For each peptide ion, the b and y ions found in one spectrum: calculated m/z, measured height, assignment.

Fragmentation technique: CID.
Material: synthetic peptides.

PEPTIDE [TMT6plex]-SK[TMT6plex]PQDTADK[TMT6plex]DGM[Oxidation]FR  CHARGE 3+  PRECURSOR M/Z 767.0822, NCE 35
mz:499.768 abundance:20 id:y6++
mz:507.803 abundance:15 id:b5++
mz:526.244 abundance:25 id:y4+
mz:643.324 abundance:30 id:y9++
mz:651.359 abundance:10 id:b8++
mz:674.460 abundance:5 id:b2+
mz:887.501 abundance:100 id:b10++
mz:1014.598 abundance:35 id:b5+
mz:1063.064 abundance:5 id:b13++
mz:1301.710 abundance:15 id:b8+

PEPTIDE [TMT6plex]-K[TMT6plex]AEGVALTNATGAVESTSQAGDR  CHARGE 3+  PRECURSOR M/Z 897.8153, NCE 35
mz:317.151 abundance:3 id:y6++
mz:418.204 abundance:3 id:y4+
mz:472.302 abundance:12 id:b5++
mz:507.821 abundance:18 id:b6++
mz:525.247 abundance:3 id:y10++
mz:560.765 abundance:6 id:y11++
mz:564.363 abundance:21 id:b7++
mz:589.276 abundance:6 id:y12++
mz:614.887 abundance:12 id:b8++
mz:633.295 abundance:15 id:y6+
mz:639.800 abundance:15 id:y13++
mz:658.465 abundance:6 id:b2+
mz:671.908 abundance:30 id:b9++
mz:675.318 abundance:9 id:y14++
mz:707.427 abundance:36 id:b10++
mz:732.340 abundance:6 id:y15++
mz:734.343 abundance:6 id:y7+
mz:757.951 abundance:33 id:b11++
mz:782.864 abundance:9 id:y16++
mz:786.461 abundance:18 id:b12++
mz:787.508 abundance:21 id:b3+
mz:821.375 abundance:24 id:y8+
mz:821.980 abundance:58 id:b13++
mz:844.529 abundance:42 id:b4+
mz:871.514 abundance:42 id:b14++
mz:874.924 abundance:100 id:y18++
mz:924.458 abundance:6 id:y19++
mz:936.036 abundance:12 id:b15++
mz:943.598 abundance:9 id:b5+
mz:950.417 abundance:24 id:y9+
mz:979.552 abundance:12 id:b16++
mz:1014.635 abundance:9 id:b6+
mz:1030.075 abundance:12 id:b17++
mz:1049.486 abundance:18 id:y10+
mz:1053.009 abundance:3 id:y22++
mz:1073.591 abundance:12 id:b18++
mz:1120.523 abundance:15 id:y11+
mz:1127.719 abundance:9 id:b7+
mz:1137.621 abundance:12 id:b19++
mz:1173.139 abundance:6 id:b20++
mz:1177.544 abundance:30 id:y12+
mz:1201.650 abundance:12 id:b21++
mz:1228.767 abundance:3 id:b8+
mz:1259.163 abundance:27 id:b22++
mz:1278.592 abundance:15 id:y13+
mz:1342.809 abundance:3 id:b9+
mz:1349.629 abundance:6 id:y14+
mz:1463.672 abundance:6 id:y15+
mz:1564.720 abundance:12 id:y16+

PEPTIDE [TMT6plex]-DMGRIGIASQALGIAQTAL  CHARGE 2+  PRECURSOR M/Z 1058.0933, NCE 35
mz:345.197 abundance:30 id:b1+
mz:432.245 abundance:3 id:y4+
mz:503.282 abundance:4 id:y5+
mz:565.813 abundance:1 id:b9++
mz:616.366 abundance:17 id:y6+
mz:629.842 abundance:11 id:b10++
mz:665.361 abundance:19 id:b11++
mz:673.388 abundance:7 id:y7+
mz:689.360 abundance:7 id:b4+
mz:721.903 abundance:14 id:b12++
mz:750.414 abundance:37 id:b13++
mz:786.472 abundance:9 id:y8+
mz:802.444 abundance:43 id:b5+
mz:806.956 abundance:27 id:b14++
mz:820.478 abundance:1 id:y17++
mz:842.474 abundance:50 id:b15++
mz:857.509 abundance:4 id:y9+
mz:859.466 abundance:11 id:b6+
mz:885.998 abundance:10 id:y18++
mz:906.504 abundance:63 id:b16++
mz:957.027 abundance:77 id:b17++
mz:972.550 abundance:19 id:b7+
mz:985.568 abundance:21 id:y10+
mz:992.546 abundance:100 id:b18++
mz:1043.587 abundance:17 id:b8+
mz:1130.619 abundance:3 id:b9+
mz:1256.721 abundance:7 id:y13+
mz:1258.677 abundance:10 id:b10+
mz:1329.715 abundance:11 id:b11+
mz:1426.826 abundance:3 id:y15+
mz:1442.799 abundance:20 id:b12+
mz:1499.820 abundance:16 id:b13+
mz:1582.927 abundance:3 id:y16+
mz:1612.904 abundance:16 id:b14+
mz:1683.941 abundance:11 id:b15+
mz:1770.990 abundance:17 id:y18+
mz:1812.000 abundance:3 id:b16+

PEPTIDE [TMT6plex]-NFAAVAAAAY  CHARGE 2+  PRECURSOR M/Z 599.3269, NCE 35
mz:253.118 abundance:50 id:y2+
mz:466.230 abundance:50 id:y5+
mz:732.424 abundance:100 id:b5+
mz:803.461 abundance:100 id:b6+
mz:874.498 abundance:100 id:b7+
mz:945.536 abundance:100 id:b8+

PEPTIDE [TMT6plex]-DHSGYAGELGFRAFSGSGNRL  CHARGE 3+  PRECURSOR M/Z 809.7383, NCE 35
mz:230.137 abundance:2 id:y4++
mz:273.653 abundance:4 id:y5++
mz:313.658 abundance:2 id:b4++
mz:345.197 abundance:26 id:b1+
mz:395.190 abundance:4 id:b5++
mz:430.709 abundance:4 id:b6++
mz:454.733 abundance:4 id:y9++
mz:459.267 abundance:8 id:y4+
mz:482.256 abundance:7 id:b2+
mz:523.741 abundance:19 id:b8++
mz:532.783 abundance:1 id:y10++
mz:546.299 abundance:2 id:y5+
mz:569.288 abundance:5 id:b3+
mz:580.283 abundance:6 id:b9++
mz:603.321 abundance:6 id:y6+
mz:606.318 abundance:1 id:y11++
mz:608.793 abundance:7 id:b10++
mz:626.310 abundance:9 id:b4+
mz:634.828 abundance:11 id:y12++
mz:682.328 abundance:9 id:b11++
mz:690.353 abundance:11 id:y7+
mz:691.370 abundance:42 id:y13++
mz:760.378 abundance:17 id:b12++
mz:784.402 abundance:26 id:y15++
mz:789.373 abundance:13 id:b5+
mz:795.897 abundance:7 id:b13++
mz:819.921 abundance:5 id:y16++
mz:837.421 abundance:9 id:y8+
mz:860.410 abundance:18 id:b6+
mz:869.431 abundance:10 id:b14++
mz:901.453 abundance:7 id:y17++
mz:908.458 abundance:16 id:y9+
mz:912.947 abundance:3 id:b15++
mz:917.431 abundance:9 id:b7+
mz:929.963 abundance:20 id:y18++
mz:941.458 abundance:6 id:b16++
mz:973.479 abundance:29 id:y19++
mz:984.974 abundance:3 id:b17++
mz:1013.484 abundance:6 id:b18++
mz:1042.009 abundance:100 id:y20++
mz:1046.474 abundance:30 id:b8+
mz:1064.560 abundance:1 id:y10+
mz:1070.506 abundance:17 id:b19++
mz:1159.558 abundance:3 id:b9+
mz:1216.580 abundance:2 id:b10+
mz:1363.648 abundance:1 id:b11+
mz:1381.734 abundance:1 id:y13+

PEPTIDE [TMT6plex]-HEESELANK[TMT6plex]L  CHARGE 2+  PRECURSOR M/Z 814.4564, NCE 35
mz:367.229 abundance:22 id:b1+
mz:489.360 abundance:10 id:y2+
mz:496.272 abundance:25 id:b2+
mz:513.259 abundance:1 id:b7++
mz:603.403 abundance:21 id:y3+
mz:625.314 abundance:32 id:b3+
mz:674.440 abundance:26 id:y4+
mz:712.346 abundance:8 id:b4+
mz:748.909 abundance:100 id:b9++
mz:787.524 abundance:27 id:y5+
mz:841.389 abundance:27 id:b5+
mz:916.567 abundance:9 id:y6+
mz:954.473 abundance:21 id:b6+
mz:1003.599 abundance:39 id:y7+
mz:1025.510 abundance:19 id:b7+
mz:1132.641 abundance:35 id:y8+
mz:1139.553 abundance:11 id:b8+
mz:1261.684 abundance:35 id:y9+

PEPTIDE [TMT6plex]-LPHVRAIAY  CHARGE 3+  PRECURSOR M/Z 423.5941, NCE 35
mz:182.081 abundance:11 id:y1+
mz:253.118 abundance:3 id:y2+
mz:289.187 abundance:6 id:b3++
mz:343.254 abundance:2 id:b1+
mz:416.771 abundance:1 id:b5++
mz:440.307 abundance:2 id:b2+
mz:452.290 abundance:3 id:b6++
mz:508.832 abundance:27 id:b7++
mz:544.351 abundance:100 id:b8++
mz:577.366 abundance:1 id:b3+
mz:593.341 abundance:2 id:y5+
mz:692.409 abundance:4 id:y6+

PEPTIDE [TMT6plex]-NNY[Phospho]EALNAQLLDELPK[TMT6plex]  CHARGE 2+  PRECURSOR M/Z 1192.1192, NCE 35
mz:344.213 abundance:2 id:b1+
mz:376.276 abundance:10 id:y1+
mz:458.256 abundance:3 id:b2+
mz:473.328 abundance:100 id:y2+
mz:586.413 abundance:20 id:y3+
mz:592.858 abundance:2 id:y8++
mz:701.286 abundance:6 id:b3+
mz:715.455 abundance:52 id:y4+
mz:830.482 abundance:49 id:y5+
mz:901.365 abundance:22 id:b5+
mz:943.566 abundance:23 id:y6+
mz:963.495 abundance:1 id:y14++
mz:1014.450 abundance:31 id:b6+
mz:1020.516 abundance:2 id:y15++
mz:1056.650 abundance:25 id:y7+
mz:1128.492 abundance:37 id:b7+
mz:1199.530 abundance:12 id:b8+
mz:1255.746 abundance:21 id:y9+
mz:1327.588 abundance:24 id:b9+
mz:1369.789 abundance:27 id:y10+
mz:1440.672 abundance:18 id:b10+
mz:1482.873 abundance:12 id:y11+
mz:1553.756 abundance:35 id:b11+
mz:1668.783 abundance:52 id:b12+
mz:1682.953 abundance:5 id:y13+
mz:1797.826 abundance:19 id:b13+
mz:1910.910 abundance:43 id:b14+
mz:1925.982 abundance:2 id:y14+

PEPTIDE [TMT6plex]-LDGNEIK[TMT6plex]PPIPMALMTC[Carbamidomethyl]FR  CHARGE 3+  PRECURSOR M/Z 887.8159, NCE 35
mz:343.254 abundance:4 id:b1+
mz:458.281 abundance:19 id:b2+
mz:515.303 abundance:2 id:b3+
mz:583.266 abundance:2 id:y4+
mz:614.869 abundance:100 id:b7++
mz:629.346 abundance:5 id:b4+
mz:663.395 abundance:12 id:b8++
mz:711.922 abundance:4 id:b9++
mz:714.306 abundance:4 id:y5+
mz:717.359 abundance:22 id:y12++
mz:758.388 abundance:21 id:b5+
mz:768.464 abundance:69 id:b10++
mz:827.390 abundance:4 id:y6+
mz:871.472 abundance:15 id:b6+
mz:895.988 abundance:5 id:y13++
mz:898.427 abundance:4 id:y7+
mz:918.029 abundance:8 id:b13++
mz:952.530 abundance:12 id:y14++
mz:974.571 abundance:7 id:b14++
mz:1017.051 abundance:3 id:y15++
mz:1029.468 abundance:3 id:y8+
mz:1040.091 abundance:2 id:b15++
mz:1074.073 abundance:3 id:y16++
mz:1090.615 abundance:1 id:b16++
mz:1102.583 abundance:31 id:y17++
mz:1126.521 abundance:72 id:y9+
mz:1160.097 abundance:10 id:y18++
mz:1228.730 abundance:15 id:b7+
mz:1239.605 abundance:2 id:y10+
mz:1244.164 abundance:5 id:b18++
mz:1336.657 abundance:8 id:y11+
mz:1433.710 abundance:50 id:y12+
mz:1535.920 abundance:2 id:b10+

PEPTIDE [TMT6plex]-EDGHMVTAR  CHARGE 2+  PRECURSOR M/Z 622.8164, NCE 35
mz:246.156 abundance:2 id:y2+
mz:334.664 abundance:22 id:b4++
mz:347.204 abundance:4 id:y3+
mz:359.213 abundance:11 id:b1+
mz:386.200 abundance:5 id:y7++
mz:400.184 abundance:20 id:b5++
mz:446.272 abundance:7 id:y4+
mz:449.718 abundance:14 id:b6++
mz:474.240 abundance:86 id:b2+
mz:500.242 abundance:9 id:b7++
mz:531.261 abundance:9 id:b3+
mz:535.761 abundance:10 id:b8++
mz:577.313 abundance:8 id:y5+
mz:668.320 abundance:20 id:b4+
mz:714.372 abundance:7 id:y6+
mz:771.393 abundance:100 id:y7+
mz:799.361 abundance:19 id:b5+
mz:886.420 abundance:20 id:y8+
mz:898.429 abundance:19 id:b6+
mz:999.477 abundance:5 id:b7+
mz:1070.514 abundance:15 id:b8+